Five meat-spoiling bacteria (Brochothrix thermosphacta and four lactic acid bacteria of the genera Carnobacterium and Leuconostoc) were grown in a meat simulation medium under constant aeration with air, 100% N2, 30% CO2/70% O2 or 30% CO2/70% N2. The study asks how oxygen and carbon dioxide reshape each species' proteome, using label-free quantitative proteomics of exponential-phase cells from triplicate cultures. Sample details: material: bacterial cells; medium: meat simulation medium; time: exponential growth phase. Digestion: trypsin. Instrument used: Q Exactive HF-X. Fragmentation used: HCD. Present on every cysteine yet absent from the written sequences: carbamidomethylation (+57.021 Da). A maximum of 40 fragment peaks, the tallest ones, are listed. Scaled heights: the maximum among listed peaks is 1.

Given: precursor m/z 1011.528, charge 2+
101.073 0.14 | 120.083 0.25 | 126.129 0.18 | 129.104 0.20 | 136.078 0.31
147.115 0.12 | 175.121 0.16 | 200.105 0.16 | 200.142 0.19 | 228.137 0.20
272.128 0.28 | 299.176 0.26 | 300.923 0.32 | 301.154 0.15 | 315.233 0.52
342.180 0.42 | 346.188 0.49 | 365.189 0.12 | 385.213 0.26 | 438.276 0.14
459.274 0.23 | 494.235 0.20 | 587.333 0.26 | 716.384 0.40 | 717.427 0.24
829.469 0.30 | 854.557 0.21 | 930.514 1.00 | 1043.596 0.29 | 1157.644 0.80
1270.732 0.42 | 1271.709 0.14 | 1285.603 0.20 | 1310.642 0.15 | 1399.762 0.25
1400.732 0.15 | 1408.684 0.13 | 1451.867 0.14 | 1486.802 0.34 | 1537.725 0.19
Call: YSN[Deamidated]GLSEINITLEQIGNR (probable)
Modifications: deamidation on N3
Formula: C86H140N24O32
Cleavages seen: 12 of 17
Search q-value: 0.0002
From protein: Signal transduction histidine-protein kinase ArlS (BTBSAS_20221, A0A1D2KQU3)
Residues: 381-398
Neutral mass: 2021.041 Da
Assignments: y8 at 930.514; y10 at 1157.644; y3 at 346.188; y11 at 1270.732; y6 at 716.384; y13 at 1486.802; immonium Y at 136.078; y7 at 829.469; y9 at 1043.596; y5 at 587.333; internal QIG at 299.176; y12 at 1399.762; y4 at 459.274; internal IN at 228.137; internal IN-CO at 200.142; y1 at 175.121; immonium Q at 101.073